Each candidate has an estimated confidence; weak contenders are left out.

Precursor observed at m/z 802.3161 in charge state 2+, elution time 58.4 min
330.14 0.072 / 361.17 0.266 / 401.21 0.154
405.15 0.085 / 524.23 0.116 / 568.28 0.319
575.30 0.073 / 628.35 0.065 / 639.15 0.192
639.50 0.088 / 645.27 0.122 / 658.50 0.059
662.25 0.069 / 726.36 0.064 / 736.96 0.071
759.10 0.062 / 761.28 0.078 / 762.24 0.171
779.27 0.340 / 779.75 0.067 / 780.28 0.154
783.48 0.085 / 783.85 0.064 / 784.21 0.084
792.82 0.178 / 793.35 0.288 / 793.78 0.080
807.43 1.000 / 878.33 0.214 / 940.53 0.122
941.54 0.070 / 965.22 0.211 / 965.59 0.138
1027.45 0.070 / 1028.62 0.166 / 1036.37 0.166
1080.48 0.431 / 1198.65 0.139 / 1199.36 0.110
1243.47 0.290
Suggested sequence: NDMYDSAPAAYDDR, secure, 99%
Modifications: none
Chemical formula: C66H94N18O27S
Theoretical neutral mass: 1602.6257 Da
Error: -5.0 ppm
Explained intensity: 62%
Cleavages seen: 6 of 13
Protein: RRM domain-containing protein (AB1Y20_020660, A0AB34JY25)
Location: 312-325
Taxon: Prymnesium parvum
Precursor neutral mass: 1602.618 Da
Residues the ladder does not order: N1-M3, D5-S6, P8-A10, D12-R14
Interpreted peaks: b3 361.17, y3 405.15, b4 524.23, y4 568.28, b5 or y5 639.15, b6 726.36, b7-H2O 779.27, prec-H2O(2+) 793.35, y7 807.43, y8 878.33, b9 or y9 965.22, b10 1036.37, y10 1080.48, b11 1199.36, y11 1243.47

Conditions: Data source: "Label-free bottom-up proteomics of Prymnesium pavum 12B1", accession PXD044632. This one is from Prymnesium parvum. The enzyme used for digestion was trypsin. Acquisition details: instrument Orbitrap Fusion, fragmentation CID. Fragment tolerance: 0.5 m/z.